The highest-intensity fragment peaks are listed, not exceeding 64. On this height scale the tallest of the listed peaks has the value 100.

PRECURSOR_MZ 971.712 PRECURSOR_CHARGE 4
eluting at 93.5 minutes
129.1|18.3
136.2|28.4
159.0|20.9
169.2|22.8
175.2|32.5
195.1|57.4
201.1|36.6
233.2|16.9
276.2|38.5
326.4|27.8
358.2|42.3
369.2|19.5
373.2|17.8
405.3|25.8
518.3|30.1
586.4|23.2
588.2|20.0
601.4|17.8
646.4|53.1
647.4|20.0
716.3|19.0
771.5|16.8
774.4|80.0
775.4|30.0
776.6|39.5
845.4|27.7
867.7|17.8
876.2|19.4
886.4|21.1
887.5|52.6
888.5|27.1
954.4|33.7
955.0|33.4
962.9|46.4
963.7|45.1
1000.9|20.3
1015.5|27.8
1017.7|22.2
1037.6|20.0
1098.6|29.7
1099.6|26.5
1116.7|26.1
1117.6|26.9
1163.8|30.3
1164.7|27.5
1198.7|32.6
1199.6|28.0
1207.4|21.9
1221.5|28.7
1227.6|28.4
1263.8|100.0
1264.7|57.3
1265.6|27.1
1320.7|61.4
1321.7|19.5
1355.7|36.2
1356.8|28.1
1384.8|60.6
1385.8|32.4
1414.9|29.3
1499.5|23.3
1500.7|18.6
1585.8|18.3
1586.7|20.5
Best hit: AENTQEELREFQEGSREYEAELETQLQQIETR
Reliability: very likely
Modified residues: none
Monoisotopic mass: 3882.8144 Da
Matched intensity: 41%
Bonds covered: 13 of 31
Species: Homo sapiens
Measured neutral mass: 3882.819 Da
Peaks accounted for:
  175.2 y1 +R
  276.2 y2 +T
  405.3 y3 +E
  518.3 y4 +I
  646.4 y5 +Q
  774.4 y6 +Q
  887.5 y7 +L
  1015.5 y8 +Q
  1116.7 y9 +T
  201.1 b2 +AE
  1017.7 b17 2+
  1163.8 b19 2+ +YE
  1263.8 b21 2+ +AE
  1384.8 b23 2+ +LE
  1499.5 b25 2+ +TQ
  1037.6 b26 3+ +L
  1227.6 y10-H2O
  1586.7 b13-H2O
  136.2 Y immonium
  647.4 y5 13C
  775.4 y6 13C
  888.5 y7 13C

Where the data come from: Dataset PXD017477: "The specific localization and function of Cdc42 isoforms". Sample organism: Homo sapiens. Sample conditions: strain: HEK; material: cell lysate; extract: GFP-Trap immunoprecipitation, on-bead trypsin/LysC digest; time: 2 days after transfection. Enzymatic digestion was performed using trypsin. Precursors were fragmented using HCD; instrument: Orbitrap Fusion. MS2 resolution: low (0.5 m/z tolerance).